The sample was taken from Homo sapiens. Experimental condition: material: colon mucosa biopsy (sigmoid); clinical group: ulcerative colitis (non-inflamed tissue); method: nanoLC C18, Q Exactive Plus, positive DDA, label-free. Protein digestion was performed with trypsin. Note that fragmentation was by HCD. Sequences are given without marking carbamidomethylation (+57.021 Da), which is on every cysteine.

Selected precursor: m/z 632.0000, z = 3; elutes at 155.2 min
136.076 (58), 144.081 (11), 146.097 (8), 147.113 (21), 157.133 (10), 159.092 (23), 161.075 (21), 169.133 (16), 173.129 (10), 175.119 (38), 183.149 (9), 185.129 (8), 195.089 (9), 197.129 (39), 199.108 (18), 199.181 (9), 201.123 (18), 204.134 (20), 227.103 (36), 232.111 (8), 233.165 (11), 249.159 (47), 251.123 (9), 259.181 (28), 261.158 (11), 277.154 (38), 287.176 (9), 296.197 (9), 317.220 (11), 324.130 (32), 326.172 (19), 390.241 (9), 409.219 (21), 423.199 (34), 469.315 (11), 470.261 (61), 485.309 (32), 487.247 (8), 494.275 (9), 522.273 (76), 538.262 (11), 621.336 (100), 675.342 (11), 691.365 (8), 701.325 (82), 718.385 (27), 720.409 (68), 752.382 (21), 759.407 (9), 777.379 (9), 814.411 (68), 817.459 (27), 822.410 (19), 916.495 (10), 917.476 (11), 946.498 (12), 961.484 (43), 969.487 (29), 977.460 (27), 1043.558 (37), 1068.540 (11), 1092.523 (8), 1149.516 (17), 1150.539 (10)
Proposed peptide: GHEVVVVMPEVSWQLGK
Assignment confidence: very high
Modifications: none
Molecular formula: C86H136N22O24S
Calculated mass: 1892.9819 Da
Precursor error: -1.9 ppm
Explained intensity: 34%
Cleavages seen: 13 of 16
Protein: UDP-glucuronosyltransferase 1A8 (UGT1A8, Q9HAW9)
Taxon: Homo sapiens
Measured neutral mass: 1892.978 Da
Stretches of unproven order: G1-H2, S12-Q14
Assignments: 147.113 (y1), 159.092 (imm W), 195.089 (b2), 204.134 (y2), 317.220 (y3), 324.130 (b3), 326.172 (int. PEV), 423.199 (b4), 494.275 (a5), 522.273 (b5), 621.336 (b6), 718.385 (y6), 720.409 (b7), 817.459 (y7), 946.498 (y8), 1043.558 (y9)